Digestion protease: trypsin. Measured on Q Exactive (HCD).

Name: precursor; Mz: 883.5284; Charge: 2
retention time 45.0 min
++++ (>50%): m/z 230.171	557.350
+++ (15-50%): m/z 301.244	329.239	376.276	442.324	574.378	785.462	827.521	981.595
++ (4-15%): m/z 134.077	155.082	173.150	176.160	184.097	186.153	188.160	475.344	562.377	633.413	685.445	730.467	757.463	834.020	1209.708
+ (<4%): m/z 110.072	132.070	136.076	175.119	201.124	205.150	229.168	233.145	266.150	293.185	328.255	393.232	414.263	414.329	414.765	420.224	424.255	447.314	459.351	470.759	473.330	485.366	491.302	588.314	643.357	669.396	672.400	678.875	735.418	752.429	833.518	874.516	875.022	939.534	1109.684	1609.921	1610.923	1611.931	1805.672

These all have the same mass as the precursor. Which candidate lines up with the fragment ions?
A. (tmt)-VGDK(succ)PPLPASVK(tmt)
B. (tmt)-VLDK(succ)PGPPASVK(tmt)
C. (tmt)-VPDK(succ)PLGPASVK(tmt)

B, peptide (tmt)-VLDK(succ)PGPPASVK(tmt). Matched ions (b and y): 6 for A, 15 for B and 6 for C.

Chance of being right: 90%
Peak annotations:
mz,ion
155.082,int PG
230.171,cleaved tag
266.150,int PPA
301.244,a1
329.239,b1
376.276,y1
414.263,y6²⁺
414.329,a2
420.224,int PGPPA
442.324,b2
475.344,y2
491.302,y8²⁺
557.350,b3
562.377,y3
633.413,y4
730.467,y5
757.463,a4
785.462,b4
827.521,y6
874.516,precursor-H2O²⁺
875.022,precursor-NH3²⁺
939.534,b6
981.595,y8
1209.708,y9